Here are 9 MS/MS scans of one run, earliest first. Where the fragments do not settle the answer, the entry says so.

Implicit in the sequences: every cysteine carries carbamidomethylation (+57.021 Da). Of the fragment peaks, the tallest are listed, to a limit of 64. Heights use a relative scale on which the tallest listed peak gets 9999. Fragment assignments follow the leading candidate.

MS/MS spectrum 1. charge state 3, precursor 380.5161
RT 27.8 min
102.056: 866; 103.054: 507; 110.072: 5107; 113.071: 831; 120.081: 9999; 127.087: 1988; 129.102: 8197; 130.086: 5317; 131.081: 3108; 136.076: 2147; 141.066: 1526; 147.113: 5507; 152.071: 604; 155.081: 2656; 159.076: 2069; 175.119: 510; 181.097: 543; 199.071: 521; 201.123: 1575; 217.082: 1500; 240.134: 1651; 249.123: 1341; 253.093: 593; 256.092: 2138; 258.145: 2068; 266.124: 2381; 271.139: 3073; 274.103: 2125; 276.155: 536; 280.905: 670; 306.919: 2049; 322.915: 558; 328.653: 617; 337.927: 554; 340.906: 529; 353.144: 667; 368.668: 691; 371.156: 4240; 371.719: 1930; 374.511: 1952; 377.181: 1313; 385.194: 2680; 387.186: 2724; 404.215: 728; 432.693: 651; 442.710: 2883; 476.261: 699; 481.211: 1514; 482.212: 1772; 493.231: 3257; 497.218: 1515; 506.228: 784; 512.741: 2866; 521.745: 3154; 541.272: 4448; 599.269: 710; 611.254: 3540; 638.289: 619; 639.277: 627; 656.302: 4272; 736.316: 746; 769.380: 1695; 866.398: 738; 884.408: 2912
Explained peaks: y1 +K = 147.113, y2 +E = 276.155, y3 +Q = 404.215, y4 +H = 541.272, y4^2 = 271.139, y5 +D = 656.302, y5^2 = 328.653, y6 +L = 769.380, y6^2 = 385.194, y7 +D = 884.408, y7^2 = 442.710, y8^2 +T = 493.231, y9^2 +G = 521.745, b2 +PG = 155.081, b4 +TD = 371.156, b6 +LD = 599.269, b7 +H = 736.316, b7^2 = 368.668, b8^2 +Q = 432.693, b9^2 +E = 497.218, y1-H2O = 129.102, y1-NH3 = 130.086, y2-H2O = 258.145, y3-NH3 = 387.186, y5-H2O = 638.289, y5-NH3 = 639.277, y7-H2O = 866.398, y9-H2O^2 = 512.741, b4-H2O = 353.144, a2 = 127.087, parent-H2O^3 = 374.511, internal GT-CO = 131.081, internal GT-H2O = 141.066, internal GT = 159.076, internal TD-H2O = 199.071, internal TD = 217.082, internal DH = 253.093, internal GTD-H2O = 256.092, internal HQ = 266.124, internal GTD = 274.103, immonium E = 102.056, immonium H = 110.072
Hits:
- PGTDLDHQEK | 99%
Precursor mass error: +0.9 ppm
Protein: Rhophilin-2 (RHPN2, Q8IUC4)
Precursor neutral mass: 1138.526 Da
Stretches of unproven order: none

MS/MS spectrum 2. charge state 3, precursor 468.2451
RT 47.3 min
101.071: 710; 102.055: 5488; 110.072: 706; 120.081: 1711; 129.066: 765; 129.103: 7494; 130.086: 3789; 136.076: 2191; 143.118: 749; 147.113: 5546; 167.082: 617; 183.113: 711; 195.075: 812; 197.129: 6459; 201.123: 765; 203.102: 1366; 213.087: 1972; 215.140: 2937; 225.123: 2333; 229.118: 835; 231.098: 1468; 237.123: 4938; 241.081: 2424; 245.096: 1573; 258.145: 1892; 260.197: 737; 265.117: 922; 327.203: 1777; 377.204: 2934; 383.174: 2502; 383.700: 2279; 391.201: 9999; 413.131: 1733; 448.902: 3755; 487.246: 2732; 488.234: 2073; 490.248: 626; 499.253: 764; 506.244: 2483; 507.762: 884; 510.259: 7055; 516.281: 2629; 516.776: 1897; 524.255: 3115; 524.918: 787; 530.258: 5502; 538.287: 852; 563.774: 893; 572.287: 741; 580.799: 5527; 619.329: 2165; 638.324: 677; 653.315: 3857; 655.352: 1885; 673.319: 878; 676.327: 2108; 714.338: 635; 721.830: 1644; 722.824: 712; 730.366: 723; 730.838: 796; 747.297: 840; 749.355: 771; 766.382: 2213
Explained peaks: y1 +K = 147.113, y3 +TE = 377.204, y4 +E = 506.244, y5 +L = 619.329, y8^2 +RQQ = 516.281, y9^2 +E = 580.799, y1-H2O = 129.103, y1-NH3 = 130.086, y2-H2O = 258.145, y4-H2O = 488.234, y6-NH3 = 730.366, y8-NH3^2 = 507.762, y9-NH3^2 = 572.287, b2-H2O = 225.123, b5-H2O = 638.324, b6-H2O = 766.382, b6-H2O^2 = 383.700, a1 = 102.055, a2 = 215.140, internal QQLE = 499.253, immonium Q = 101.071
Hits:
- Q[Deamidated]LERQQLETEK | 80%
- QLERQQ[Deamidated]LETEK | 15%
Protein: Ezrin (EZR, P15311)
Precursor neutral mass: 1401.713 Da

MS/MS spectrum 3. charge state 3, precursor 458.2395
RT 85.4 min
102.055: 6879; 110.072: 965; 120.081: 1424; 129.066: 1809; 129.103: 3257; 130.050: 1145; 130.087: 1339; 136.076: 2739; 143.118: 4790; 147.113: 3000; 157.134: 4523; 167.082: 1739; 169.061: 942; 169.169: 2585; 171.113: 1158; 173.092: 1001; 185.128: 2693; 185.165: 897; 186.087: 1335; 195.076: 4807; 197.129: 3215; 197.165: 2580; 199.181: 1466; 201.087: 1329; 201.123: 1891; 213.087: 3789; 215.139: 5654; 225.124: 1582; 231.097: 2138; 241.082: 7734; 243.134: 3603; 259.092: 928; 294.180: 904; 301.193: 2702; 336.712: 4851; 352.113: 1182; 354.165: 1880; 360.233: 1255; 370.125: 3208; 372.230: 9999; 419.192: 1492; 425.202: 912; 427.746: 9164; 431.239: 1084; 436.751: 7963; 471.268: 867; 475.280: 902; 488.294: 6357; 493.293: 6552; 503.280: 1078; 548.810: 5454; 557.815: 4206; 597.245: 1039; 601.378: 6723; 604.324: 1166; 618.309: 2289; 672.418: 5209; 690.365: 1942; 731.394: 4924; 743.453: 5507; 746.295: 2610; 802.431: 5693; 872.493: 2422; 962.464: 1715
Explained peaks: y1 +K = 147.113, y3 +RG = 360.233, y4 +Q = 488.294, y5 +L = 601.378, y5^2 = 301.193, y6 +A = 672.418, y6^2 = 336.712, y7 +A = 743.453, y7^2 = 372.230, y8 +E = 872.493, y8^2 = 436.751, y9^2 +L = 493.293, y10^2 +E = 557.815, b2 +Q[Deamidated]E = 259.092, y1-H2O = 129.103, y1-NH3 = 130.087, y4-NH3 = 471.268, y8-H2O^2 = 427.746, y10-H2O^2 = 548.810, b2-H2O = 241.082, b3-H2O = 370.125, a1 = 102.055, a2 = 231.097, internal AL-CO = 157.134, internal EA-CO = 173.092, internal AL = 185.128, internal EA = 201.087, internal EL-CO = 215.139, internal EL-H2O = 225.124, internal EL = 243.134
Hits:
- Q[Deamidated]EELEAALQRGK | 99%
Precursor mass error: -2.0 ppm
Protein: Keratin, type II cytoskeletal 7 (KRT7, P08729)
Precursor neutral mass: 1371.697 Da
Stretches of unproven order: Q1-E2, R10-G11

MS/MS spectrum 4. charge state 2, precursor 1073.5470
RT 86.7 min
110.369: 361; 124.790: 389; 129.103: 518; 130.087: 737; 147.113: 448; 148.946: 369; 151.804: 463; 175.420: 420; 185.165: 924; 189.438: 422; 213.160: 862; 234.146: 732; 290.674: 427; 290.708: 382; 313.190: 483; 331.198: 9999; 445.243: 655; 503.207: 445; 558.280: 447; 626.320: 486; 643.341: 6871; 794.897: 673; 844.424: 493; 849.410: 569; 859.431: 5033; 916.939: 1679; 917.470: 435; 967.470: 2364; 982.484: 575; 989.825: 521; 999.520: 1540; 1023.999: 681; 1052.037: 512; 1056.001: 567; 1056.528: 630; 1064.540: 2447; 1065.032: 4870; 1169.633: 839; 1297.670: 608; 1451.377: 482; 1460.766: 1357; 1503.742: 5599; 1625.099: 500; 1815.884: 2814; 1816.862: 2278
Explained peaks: y1 +K = 147.113, y2 +S = 234.146, y3 +P = 331.198, y4 +N = 445.243, y6 +PT = 643.341, y9 +RAE = 999.520, y11 +AV = 1169.633, y12 +Q = 1297.670, y13 +Y = 1460.766, y14^2 +Q = 794.897, y15^2 +E = 859.431, y16^2 +D = 916.939, y17^2 +T = 967.470, y18^2 +L = 1023.999, b2 +VL = 213.160, b5 +TDE = 558.280, b7 +QY = 849.410, b13 = 1503.742, b16 +PTN = 1815.884, y1-H2O = 129.103, y1-NH3 = 130.087, y3-H2O = 313.190, y6-NH3 = 626.320, y9-NH3 = 982.484, a2 = 185.165, parent-H2O^2 = 1064.540, parent-NH3^2 = 1065.032
Hits:
- VLTDEQYQAVRAEPTNPSK | 99%
Precursor mass error: +4.3 ppm
Protein: Apoptosis-associated speck-like protein containing a CARD (PYCARD, Q9ULZ3)
Precursor neutral mass: 2145.079 Da
Stretches of unproven order: A9-V10, R11-E13, P14-T15

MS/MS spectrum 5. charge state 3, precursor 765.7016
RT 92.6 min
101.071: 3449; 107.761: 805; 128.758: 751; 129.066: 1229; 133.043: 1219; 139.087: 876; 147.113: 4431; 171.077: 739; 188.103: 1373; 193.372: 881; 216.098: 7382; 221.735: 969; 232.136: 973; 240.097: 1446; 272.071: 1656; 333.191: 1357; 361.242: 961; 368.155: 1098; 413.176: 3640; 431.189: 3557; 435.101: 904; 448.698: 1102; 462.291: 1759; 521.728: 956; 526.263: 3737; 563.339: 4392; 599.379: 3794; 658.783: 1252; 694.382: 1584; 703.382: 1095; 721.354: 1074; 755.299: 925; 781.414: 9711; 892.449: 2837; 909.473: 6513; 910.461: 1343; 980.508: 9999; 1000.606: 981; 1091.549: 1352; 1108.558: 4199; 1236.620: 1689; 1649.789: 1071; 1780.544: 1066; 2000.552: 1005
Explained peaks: y1 +K = 147.113, y3 +TI = 361.242, y4 +T = 462.291, y5 +T = 563.339, y6 +M = 694.382, y7 +S = 781.414, y8 +Q = 909.473, y9 +A = 980.508, y10 +Q = 1108.558, y11 +Q = 1236.620, b2 +NT = 216.098, b4 +NT = 431.189, y8-NH3 = 892.449, y10-NH3 = 1091.549, b4-H2O = 413.176, b5-H2O = 526.263, a2 = 188.103, immonium Q = 101.071
Hits:
- NTNTINN[Deamidated]GTQQQAQSMTTTIK | 80%
- NTNTIN[Deamidated]NGTQQQAQSMTTTIK | 10%
- NTNTINNGTQ[Deamidated]QQAQSMTTTIK | 5%
Protein: Probable ATP-dependent RNA helicase DDX6 (DDX6, P26196)
Precursor neutral mass: 2294.083 Da

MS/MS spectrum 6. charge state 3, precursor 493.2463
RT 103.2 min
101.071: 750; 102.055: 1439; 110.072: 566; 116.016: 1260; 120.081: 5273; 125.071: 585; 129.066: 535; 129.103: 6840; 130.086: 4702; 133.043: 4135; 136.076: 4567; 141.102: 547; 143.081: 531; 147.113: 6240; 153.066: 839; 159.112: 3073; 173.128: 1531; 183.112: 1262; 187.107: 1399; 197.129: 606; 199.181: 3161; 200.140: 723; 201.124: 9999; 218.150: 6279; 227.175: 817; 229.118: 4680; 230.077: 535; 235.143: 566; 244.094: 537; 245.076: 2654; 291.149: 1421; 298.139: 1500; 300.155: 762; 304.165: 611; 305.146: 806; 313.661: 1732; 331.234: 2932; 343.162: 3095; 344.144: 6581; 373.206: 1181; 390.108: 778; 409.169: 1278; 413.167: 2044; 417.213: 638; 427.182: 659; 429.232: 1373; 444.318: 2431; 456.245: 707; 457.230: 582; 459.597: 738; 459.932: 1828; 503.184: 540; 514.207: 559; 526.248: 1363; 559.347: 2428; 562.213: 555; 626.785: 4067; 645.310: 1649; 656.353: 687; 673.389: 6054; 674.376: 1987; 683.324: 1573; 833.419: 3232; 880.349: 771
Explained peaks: y1 +K = 147.113, y2 +A = 218.150, y3 +I = 331.234, y4 +L = 444.318, y5 +D = 559.347, y6 +N = 673.389, y7 +C = 833.419, y7^2 = 417.213, b2 +VE = 229.118, b3 +D = 344.144, b4 +L = 457.230, b6 +ST = 645.310, y1-H2O = 129.103, y1-NH3 = 130.086, y2-H2O = 200.140, b5-H2O = 526.248, a2 = 201.124, a4 = 429.232, internal LI-CO = 199.181, internal LI = 227.175, internal ND = 230.077, internal ED = 245.076, internal NDL = 343.162, internal CND = 390.108, internal NDLI = 456.245, immonium E = 102.055, immonium C(cam) = 133.043
Hits:
- VEDLSTCNDLIAK | 60%
- LDDLSTCNDLIAK | 35%
Precursor neutral mass: 1476.717 Da

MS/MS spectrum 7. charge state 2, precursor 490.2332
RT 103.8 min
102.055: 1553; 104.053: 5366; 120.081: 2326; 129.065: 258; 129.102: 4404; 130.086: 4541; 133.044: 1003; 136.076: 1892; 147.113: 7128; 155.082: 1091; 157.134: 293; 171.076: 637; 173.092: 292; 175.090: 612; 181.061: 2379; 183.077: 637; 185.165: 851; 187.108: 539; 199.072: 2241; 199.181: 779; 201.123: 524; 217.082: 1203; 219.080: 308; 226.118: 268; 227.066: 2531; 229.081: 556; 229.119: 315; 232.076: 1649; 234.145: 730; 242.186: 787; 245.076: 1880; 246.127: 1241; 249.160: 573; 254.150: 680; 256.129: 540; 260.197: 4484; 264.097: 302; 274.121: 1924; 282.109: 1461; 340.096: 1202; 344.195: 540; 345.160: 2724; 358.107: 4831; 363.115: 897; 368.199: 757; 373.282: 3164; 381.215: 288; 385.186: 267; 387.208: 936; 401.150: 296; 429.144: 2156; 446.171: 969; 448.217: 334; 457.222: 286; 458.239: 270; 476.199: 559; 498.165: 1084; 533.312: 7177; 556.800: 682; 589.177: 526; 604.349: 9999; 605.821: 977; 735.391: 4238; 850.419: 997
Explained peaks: y1 +K = 147.113, y2 +L = 260.197, y3 +L = 373.282, y4 +C = 533.312, y5 +A = 604.349, y6 +M = 735.391, y6^2 = 368.199, y7 +D = 850.419, b2 +Q[Deamidated]D = 245.076, y1-H2O = 129.102, y1-NH3 = 130.086, y2-H2O = 242.186, b2-H2O = 227.066, b3-H2O = 358.107, b4-H2O = 429.144, b5-H2O = 589.177, a1 = 102.055, a2 = 217.082, internal AC = 232.076, internal CL-CO = 246.127, internal CL = 274.121, internal ACL = 345.160, internal MAC = 363.115, internal CLL = 387.208, internal MACL = 476.199, immonium M = 104.053, immonium C(cam) = 133.044
Hits:
- Q[Deamidated]DMACLLK | 99%
Precursor mass error: +0.4 ppm
Precursor neutral mass: 978.452 Da
Stretches of unproven order: none

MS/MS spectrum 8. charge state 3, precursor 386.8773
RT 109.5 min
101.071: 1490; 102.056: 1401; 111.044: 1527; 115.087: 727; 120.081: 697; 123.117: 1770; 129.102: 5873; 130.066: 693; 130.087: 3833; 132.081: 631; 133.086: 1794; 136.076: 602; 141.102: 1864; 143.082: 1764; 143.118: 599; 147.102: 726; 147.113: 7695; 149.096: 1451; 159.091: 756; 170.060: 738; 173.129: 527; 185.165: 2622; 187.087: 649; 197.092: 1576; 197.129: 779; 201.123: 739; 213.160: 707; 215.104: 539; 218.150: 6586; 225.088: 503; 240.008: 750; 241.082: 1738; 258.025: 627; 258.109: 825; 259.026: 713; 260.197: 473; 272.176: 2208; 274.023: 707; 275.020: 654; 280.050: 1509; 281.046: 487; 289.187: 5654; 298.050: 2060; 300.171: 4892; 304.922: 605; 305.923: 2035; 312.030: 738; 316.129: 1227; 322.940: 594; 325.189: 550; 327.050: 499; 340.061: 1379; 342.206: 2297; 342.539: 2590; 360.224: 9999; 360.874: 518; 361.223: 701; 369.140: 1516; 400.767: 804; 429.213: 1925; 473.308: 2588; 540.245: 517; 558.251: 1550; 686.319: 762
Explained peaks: y1 +K = 147.113, y2 +A = 218.150, y3 +A = 289.187, y4 +A = 360.224, y5 +L = 473.308, b2 +LW = 300.171, b3 +E = 429.213, b4 +E = 558.251, b5 +Q = 686.319, y1-H2O = 129.102, y1-NH3 = 130.087, y2-NH3 = 201.123, b4-H2O = 540.245, a2 = 272.176, internal AA-CO = 115.087, internal AA = 143.082, internal EQ = 258.109, internal WE = 316.129, immonium Q = 101.071, immonium E = 102.056, immonium W = 159.091
Hits:
- LWEEQLAAAK | 99%
Precursor mass error: +1.7 ppm
Protein: Glucosidase 2 subunit beta (PRKCSH, P14314)
Precursor neutral mass: 1157.610 Da
Stretches of unproven order: L1-W2

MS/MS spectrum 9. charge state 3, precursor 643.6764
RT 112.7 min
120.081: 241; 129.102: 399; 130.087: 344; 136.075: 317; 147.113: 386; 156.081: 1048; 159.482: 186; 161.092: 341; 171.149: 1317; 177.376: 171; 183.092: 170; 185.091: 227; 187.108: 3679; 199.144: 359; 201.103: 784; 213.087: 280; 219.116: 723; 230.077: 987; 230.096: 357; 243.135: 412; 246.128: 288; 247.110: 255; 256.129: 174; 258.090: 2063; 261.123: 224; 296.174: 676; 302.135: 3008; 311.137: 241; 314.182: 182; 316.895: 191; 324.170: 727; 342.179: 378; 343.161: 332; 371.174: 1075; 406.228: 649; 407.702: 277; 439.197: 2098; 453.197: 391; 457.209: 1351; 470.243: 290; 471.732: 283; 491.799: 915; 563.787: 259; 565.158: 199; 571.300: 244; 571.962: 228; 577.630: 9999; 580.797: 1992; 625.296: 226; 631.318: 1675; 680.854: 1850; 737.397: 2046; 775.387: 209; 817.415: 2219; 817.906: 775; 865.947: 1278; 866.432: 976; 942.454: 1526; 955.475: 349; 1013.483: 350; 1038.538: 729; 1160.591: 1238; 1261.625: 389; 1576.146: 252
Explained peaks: y1 +K = 147.113, y4 +STA = 406.228, y11 = 1160.591, y11^2 = 580.797, y12 +T = 1261.625, y12^2 = 631.318, y13^2 +V = 680.854, y14^2 +L = 737.397, y15^2 +C = 817.415, y16^2 +P = 865.947, y16^3 = 577.630, b2 +VV = 199.144, y1-H2O = 129.102, y1-NH3 = 130.087, a2 = 171.149, internal PCL = 371.174, internal VPCL = 470.243
Hits:
- VVPCLVTPVTGREN[Deamidated]STAK | 90%
Precursor mass error: +1.9 ppm
Protein: Filamin-B (FLNB, O75369)
Precursor neutral mass: 1928.007 Da
Stretches of unproven order: P8-N14, S15-A17

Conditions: The analysed material came from Homo sapiens. Sample details: material: colorectal tissue, microdissected cells (FFPE); clinical group: cancer. Digestion was done with trypsin. Spectra were acquired by HCD fragmentation.